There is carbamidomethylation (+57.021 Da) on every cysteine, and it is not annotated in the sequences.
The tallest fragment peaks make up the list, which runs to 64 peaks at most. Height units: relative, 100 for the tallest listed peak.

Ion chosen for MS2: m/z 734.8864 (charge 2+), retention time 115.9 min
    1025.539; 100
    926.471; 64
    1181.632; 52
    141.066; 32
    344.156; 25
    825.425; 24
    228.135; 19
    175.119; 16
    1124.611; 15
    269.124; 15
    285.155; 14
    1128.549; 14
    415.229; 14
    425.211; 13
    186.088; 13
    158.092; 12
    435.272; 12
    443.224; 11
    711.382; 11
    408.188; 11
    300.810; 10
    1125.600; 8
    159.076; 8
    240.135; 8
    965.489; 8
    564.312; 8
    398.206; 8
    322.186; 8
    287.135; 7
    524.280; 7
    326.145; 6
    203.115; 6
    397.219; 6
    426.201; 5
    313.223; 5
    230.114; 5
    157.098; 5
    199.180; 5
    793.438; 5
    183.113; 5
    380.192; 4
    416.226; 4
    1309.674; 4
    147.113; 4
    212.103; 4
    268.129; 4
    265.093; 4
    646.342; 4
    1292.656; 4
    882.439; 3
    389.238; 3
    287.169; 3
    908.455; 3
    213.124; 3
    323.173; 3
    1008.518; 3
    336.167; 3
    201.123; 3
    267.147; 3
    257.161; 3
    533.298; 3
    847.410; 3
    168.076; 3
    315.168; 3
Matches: {"GTQGVVTNFEIFR with an M+1 precursor": "very likely, 90%"}
PTMs: none; Chemical formula: C66H102N18O20; Calculated monoisotopic mass: 1466.7518 Da; Explained intensity: 76%; Backbone bonds with an ion: 11 of 12; Precursor neutral mass: 1467.758 Da (M+1 peak)
Identified fragments: {"y8": 1025.539, "y7": 926.471, "y10": 1181.632, "b2-H2O": 141.066, "b4": 344.156, "y6": 825.425, "y1": 175.119, "y9": 1124.611, "b3-H2O": 269.124, "QGV internal": 285.155, "a5": 415.229, "b5-H2O": 425.211, "QG internal": 186.088, "y1-NH3": 158.092, "y3": 435.272, "b5": 443.224, "y5": 711.382, "b2": 159.076, "y4": 564.312, "y2": 322.186, "b3": 287.135, "b6-H2O": 524.280, "b4-H2O": 326.145, "b5-NH3": 426.201, "TQ internal": 230.114, "GV internal": 157.098, "VT-H2O internal": 183.113, "y11": 1309.674, "TQ-H2O internal": 212.103, "y11-H2O++": 646.342, "y11-NH3": 1292.656, "y7-H2O": 908.455, "y8-NH3": 1008.518, "VT internal": 201.123, "VTN internal": 315.168}

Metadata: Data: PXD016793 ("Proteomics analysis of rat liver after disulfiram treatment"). Origin (species): Rattus norvegicus. Conditions of this sample: strain: Sprague-Dawley; material: liver; treatment: none (standard diet alone); dose: 0 mg/kg body weight; medium: standard diet; time: 12 weeks. Digest: trypsin. Note that the data were acquired on Q Exactive with HCD fragmentation.